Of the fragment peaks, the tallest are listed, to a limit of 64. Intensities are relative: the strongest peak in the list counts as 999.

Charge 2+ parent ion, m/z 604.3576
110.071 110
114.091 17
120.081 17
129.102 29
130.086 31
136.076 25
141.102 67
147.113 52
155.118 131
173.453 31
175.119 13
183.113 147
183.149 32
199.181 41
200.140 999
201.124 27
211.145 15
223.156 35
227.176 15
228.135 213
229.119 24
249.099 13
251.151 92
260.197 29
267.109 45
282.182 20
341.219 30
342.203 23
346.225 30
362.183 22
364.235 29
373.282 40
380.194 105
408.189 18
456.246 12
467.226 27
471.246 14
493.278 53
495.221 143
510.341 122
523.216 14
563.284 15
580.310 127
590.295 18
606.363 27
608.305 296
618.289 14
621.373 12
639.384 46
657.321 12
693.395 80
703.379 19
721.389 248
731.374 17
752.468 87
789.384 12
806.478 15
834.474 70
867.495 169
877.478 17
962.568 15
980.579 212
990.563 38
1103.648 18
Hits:
1. NIIDLEHLLK - 99%
Mods: none | Monoisotopic mass: 1206.6972 Da | Mass error: +2.8 ppm | Share of listed intensity explained: 64% | Observed mass: 1206.701 Da | Stretches of unproven order: N1-I2
Assigned peaks: 110.071: immonium H | 129.102: y1-H2O | 130.086: y1-NH3 | 147.113: y1 | 199.181: internal II-CO | 200.140: a2 | 201.124: internal ID-CO | 223.156: internal HL-CO | 227.176: internal II | 228.135: b2 | 229.119: internal ID | 249.099: internal EH-H2O | 251.151: internal HL | 260.197: y2 | 267.109: internal EH | 341.219: b3 | 342.203: internal IID | 362.183: internal LEH-H2O | 364.235: internal HLL | 373.282: y3 | 380.194: internal LEH | 456.246: b4 | 471.246: internal IDLE | 493.278: internal LEHL | 495.221: internal DLEH | 510.341: y4 | 621.373: y5-H2O | 639.384: y5 | 752.468: y6 | 867.495: y7 | 962.568: y8-H2O | 980.579: y8

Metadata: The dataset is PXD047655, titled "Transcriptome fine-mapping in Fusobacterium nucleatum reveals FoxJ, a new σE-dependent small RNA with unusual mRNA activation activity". The sample is from Fusobacterium nucleatum subsp. nucleatum ATCC 23726. Proteins were digested with trypsin. Spectra from Orbitrap Fusion, fragmentation method HCD.